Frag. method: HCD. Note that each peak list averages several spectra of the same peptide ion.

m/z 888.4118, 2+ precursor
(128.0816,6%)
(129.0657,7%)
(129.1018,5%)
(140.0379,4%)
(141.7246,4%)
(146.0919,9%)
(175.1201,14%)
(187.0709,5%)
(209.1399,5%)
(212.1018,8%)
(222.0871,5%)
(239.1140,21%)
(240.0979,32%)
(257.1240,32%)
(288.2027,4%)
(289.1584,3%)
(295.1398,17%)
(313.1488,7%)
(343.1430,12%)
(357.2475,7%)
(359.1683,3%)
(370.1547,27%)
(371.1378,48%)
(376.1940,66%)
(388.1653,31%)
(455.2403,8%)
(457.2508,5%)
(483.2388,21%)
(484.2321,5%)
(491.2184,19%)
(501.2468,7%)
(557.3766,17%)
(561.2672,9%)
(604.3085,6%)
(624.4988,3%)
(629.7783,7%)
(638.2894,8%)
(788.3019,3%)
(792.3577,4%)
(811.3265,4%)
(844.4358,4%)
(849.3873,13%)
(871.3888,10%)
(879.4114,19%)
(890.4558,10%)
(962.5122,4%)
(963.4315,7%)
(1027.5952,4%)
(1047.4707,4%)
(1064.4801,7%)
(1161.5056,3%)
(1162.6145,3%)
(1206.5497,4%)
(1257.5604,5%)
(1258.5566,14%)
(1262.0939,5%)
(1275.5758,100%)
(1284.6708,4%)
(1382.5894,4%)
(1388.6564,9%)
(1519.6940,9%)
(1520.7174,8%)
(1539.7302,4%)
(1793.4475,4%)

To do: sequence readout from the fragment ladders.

Precursor at m/z 888.4118 and 2+, hence neutral mass 1774.809 Da.

From a start of water plus a proton (19.018), the y ions read from the C-terminal end:
y1 175.1201: +156.1023 = R
y2 289.1584: +114.0383 = N
y3 376.1940: +87.0356 = S
y4 491.2184: +115.0244 = a mass that would fit D
y5 604.3085: +113.0901 = L/I
y7 792.3577: +188.0492 = a gap that may be G + M (this step gives no order)
y8 849.3873: +57.0296 = G
y9 963.4315: +114.0442 = N
y10 1064.4801: +101.0486 = T
y12 1275.5758: +211.0957 = a gap that may be N + P (this step gives no order)
y13 1388.6564: +113.0806 = L/I
y14 1519.6940: +131.0376 = M
From the final y ion to the whole peptide (MH+): 256.12 = a mass that would fit Q + Q

b ions read from the N-terminal end; the starting point is a proton (1.007):
b2 257.1240: +256.1167 = a mass that would fit Q + Q
b3 388.1653: +131.0413 = M
b4 501.2468: +113.0815 = L/I

Result: {256.1167}ML{211.0957}TNG{188.0492}L{115.0244}SNR, incomplete where a mass is shown. L stands for leucine or isoleucine, which have the same mass.

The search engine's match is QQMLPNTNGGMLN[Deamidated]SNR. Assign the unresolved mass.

QQ weighs 256.117, for the gap of 256.1167.
PN weighs 211.096, for the gap of 211.0957.
GM weighs 188.062, for the gap of 188.0492.
N[Deamidated] weighs 115.027, for the gap of 115.0244.
Total: 1774.809 Da calculated, 1774.809 Da from the precursor.

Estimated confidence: confident, 99%
Ions assigned:
1275.5758	y12
376.1940	y3
371.1378	b3-NH3
240.0979	b2-NH3
257.1240	b2
388.1653	b3
370.1547	b3-H2O
483.2388	b4-H2O
239.1140	b2-H2O
879.4114	precursor-H2O++
491.2184	y4
295.1398	int(PNT-H2O)
1258.5566	y12-NH3
175.1201	y1
849.3873	y8
1388.6564	y13
1519.6940	y14
638.2894	y12++
1520.7174	y14 isotope
212.1018	int(PN)
313.1488	int(PNT)
629.7783	y12-NH3++
963.4315	y9
1064.4801	y10
501.2468	b4
604.3085	y5
1257.5604	y12-H2O
792.3577	y7
1161.5056	y11-NH3
359.1683	y3-NH3
289.1584	y2